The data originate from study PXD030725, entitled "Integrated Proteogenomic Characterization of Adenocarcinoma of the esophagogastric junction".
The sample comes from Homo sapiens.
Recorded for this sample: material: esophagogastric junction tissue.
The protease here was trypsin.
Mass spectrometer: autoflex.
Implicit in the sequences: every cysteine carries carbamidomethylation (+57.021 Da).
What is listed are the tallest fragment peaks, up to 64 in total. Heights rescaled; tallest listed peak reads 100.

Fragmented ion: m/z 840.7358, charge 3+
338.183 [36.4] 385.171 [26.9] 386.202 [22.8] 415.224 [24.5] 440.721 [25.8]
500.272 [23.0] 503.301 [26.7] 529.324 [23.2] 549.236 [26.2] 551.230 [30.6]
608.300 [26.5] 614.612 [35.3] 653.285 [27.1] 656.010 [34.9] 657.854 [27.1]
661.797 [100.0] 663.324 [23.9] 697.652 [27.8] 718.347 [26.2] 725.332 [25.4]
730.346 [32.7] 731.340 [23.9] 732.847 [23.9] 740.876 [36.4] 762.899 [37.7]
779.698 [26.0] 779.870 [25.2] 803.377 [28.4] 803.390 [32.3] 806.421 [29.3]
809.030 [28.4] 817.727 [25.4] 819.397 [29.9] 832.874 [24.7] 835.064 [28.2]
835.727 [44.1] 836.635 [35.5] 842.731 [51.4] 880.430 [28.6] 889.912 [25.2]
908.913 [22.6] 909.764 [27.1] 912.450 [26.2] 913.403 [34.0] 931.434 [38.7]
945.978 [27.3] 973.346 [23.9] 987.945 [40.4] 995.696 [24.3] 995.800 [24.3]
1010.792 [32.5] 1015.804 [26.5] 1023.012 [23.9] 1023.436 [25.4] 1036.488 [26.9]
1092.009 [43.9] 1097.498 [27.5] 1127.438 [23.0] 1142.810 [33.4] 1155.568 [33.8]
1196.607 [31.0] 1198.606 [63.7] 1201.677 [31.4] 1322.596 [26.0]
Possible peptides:
1) LAFTLDHETGLPQGCHIYEYR [90%]
Calculated mass: 2519.1903 Da
Explained intensity: 31%
Bonds covered: 9 of 20
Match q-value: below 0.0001
Protein's organism: Homo sapiens
Fragment annotation: 338.183 [y2]; 440.721 [y6^2]; 549.236 [y8^2]; 653.285 [y10-NH3^2]; 661.797 [y10^2]; 718.347 [y11^2]; 730.346 [y18^3]; 740.876 [b14^2]; 835.064 [p-NH3^3]; 880.430 [y6]; 945.978 [b17^2]; 987.945 [y16^2]; 1023.436 [y7-NH3]; 1092.009 [b19^2]; 1097.498 [y8]; 1198.606 [b11]; 1322.596 [y10]